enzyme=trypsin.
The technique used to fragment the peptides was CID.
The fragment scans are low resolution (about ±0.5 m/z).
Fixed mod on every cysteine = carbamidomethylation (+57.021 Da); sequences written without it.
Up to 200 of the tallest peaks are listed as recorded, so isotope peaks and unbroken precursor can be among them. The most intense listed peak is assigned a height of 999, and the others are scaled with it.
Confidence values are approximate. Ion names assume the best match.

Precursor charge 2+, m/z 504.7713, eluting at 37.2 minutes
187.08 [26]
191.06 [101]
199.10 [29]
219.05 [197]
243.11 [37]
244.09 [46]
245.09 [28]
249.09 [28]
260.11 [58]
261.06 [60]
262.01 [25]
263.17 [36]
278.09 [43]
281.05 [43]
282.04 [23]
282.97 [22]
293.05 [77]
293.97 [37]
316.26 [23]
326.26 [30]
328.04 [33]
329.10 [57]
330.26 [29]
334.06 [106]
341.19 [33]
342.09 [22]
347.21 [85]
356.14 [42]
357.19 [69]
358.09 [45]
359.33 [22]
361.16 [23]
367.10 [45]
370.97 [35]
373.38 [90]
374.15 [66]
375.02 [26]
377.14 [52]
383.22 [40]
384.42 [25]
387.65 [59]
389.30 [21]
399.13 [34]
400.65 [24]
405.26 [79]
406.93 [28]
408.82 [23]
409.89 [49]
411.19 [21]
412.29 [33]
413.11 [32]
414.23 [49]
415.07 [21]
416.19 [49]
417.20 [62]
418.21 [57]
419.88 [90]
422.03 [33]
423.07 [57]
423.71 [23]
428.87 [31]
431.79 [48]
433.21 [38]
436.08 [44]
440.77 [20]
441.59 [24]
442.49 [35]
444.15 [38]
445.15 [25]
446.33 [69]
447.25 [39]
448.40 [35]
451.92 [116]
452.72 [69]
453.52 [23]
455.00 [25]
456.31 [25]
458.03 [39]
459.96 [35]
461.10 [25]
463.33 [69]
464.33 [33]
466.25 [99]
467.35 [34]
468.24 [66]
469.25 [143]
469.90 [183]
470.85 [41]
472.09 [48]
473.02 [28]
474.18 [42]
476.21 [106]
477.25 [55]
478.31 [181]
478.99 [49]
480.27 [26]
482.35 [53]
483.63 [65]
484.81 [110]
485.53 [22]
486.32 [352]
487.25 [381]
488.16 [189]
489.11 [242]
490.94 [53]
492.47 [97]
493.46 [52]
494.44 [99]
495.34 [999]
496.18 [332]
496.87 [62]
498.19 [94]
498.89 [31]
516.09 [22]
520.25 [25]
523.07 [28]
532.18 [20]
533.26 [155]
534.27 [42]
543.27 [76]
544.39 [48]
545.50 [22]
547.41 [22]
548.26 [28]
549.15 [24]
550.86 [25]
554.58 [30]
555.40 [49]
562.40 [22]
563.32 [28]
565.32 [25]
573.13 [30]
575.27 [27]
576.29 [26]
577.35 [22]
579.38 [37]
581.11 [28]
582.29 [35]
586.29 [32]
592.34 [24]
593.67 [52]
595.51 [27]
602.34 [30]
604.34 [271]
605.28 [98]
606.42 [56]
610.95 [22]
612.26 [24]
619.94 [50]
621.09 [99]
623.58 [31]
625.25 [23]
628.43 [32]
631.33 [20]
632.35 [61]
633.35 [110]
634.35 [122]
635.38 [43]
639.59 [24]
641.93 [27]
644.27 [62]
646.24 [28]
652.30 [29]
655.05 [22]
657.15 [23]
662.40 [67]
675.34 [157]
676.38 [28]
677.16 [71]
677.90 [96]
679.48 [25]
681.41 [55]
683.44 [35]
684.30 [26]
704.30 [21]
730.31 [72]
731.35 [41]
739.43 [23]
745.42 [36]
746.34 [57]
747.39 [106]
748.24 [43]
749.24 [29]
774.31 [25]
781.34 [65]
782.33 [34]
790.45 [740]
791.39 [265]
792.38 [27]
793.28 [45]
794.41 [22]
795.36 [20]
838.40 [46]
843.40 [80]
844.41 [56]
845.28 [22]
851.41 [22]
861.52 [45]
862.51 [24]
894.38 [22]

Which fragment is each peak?
y2 260.11, y3 347.21, y5 533.26, y6 604.34, y7 675.34, y8 790.45, b2 219.05, b3 334.06, b5 476.21, a2 191.06, parent-H2O++ 495.34, y5 13C 534.27, y6 13C 605.28, y7 13C 676.38, y8 13C 791.39

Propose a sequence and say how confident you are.
FADAASVSIK (prob. 0.99)

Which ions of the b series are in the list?
b2, b3 and b5.

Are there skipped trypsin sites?
None were missed.

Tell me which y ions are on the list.
y2, y3, y5, y6, y7 and y8.